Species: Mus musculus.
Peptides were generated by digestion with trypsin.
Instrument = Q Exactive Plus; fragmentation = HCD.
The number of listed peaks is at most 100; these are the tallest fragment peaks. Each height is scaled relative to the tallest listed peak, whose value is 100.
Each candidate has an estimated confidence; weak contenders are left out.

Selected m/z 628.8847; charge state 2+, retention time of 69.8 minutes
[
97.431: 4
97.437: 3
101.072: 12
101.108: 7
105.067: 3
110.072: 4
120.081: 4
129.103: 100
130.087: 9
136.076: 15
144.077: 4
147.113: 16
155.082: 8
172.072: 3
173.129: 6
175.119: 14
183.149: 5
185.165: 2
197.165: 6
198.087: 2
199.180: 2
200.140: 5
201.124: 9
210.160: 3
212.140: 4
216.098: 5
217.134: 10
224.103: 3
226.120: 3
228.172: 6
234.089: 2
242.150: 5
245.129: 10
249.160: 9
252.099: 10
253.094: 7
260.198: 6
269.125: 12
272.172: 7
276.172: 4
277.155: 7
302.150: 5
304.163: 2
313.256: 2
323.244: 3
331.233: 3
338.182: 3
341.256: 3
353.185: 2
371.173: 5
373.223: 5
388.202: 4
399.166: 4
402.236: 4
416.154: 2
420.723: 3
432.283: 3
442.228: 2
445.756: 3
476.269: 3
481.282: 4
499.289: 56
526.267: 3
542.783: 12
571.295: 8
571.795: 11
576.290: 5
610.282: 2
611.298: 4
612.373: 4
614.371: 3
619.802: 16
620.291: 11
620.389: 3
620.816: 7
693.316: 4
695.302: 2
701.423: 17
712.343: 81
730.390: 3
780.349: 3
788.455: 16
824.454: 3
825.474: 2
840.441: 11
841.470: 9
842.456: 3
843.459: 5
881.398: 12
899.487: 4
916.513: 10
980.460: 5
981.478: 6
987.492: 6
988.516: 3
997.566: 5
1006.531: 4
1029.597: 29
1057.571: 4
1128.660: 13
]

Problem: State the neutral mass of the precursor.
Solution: Computed: 1255.755 Da. Method: (m/z − 1.00728) × 2.

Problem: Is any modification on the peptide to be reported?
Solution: The answer is no.

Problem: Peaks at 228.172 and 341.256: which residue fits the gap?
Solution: A gap of 113.084 fits leucine or isoleucine (L/I), residue mass 113.084.

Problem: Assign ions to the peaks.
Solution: imm Q = 101.072, a1 = 101.108, y1-H2O = 129.103, y1-NH3 = 130.087, y1 = 147.113, b2-H2O = 210.160, b2 = 228.172, y2 = 260.198, a3 = 313.256, b3-H2O = 323.244, y3 = 331.233, b3 = 341.256, y4 = 432.283, int PATTA = 442.228, b10 2+ = 499.289, y7 = 701.423, y8 = 788.455, b8 = 825.474, y9-NH3 = 899.487, y9 = 916.513, b10 = 997.566, y10 = 1029.597, y11 = 1128.660

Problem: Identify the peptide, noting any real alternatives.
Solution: KVLQSPATTALK (99%)

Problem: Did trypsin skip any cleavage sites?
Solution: Cleavage was missed after K1, for a total of 1.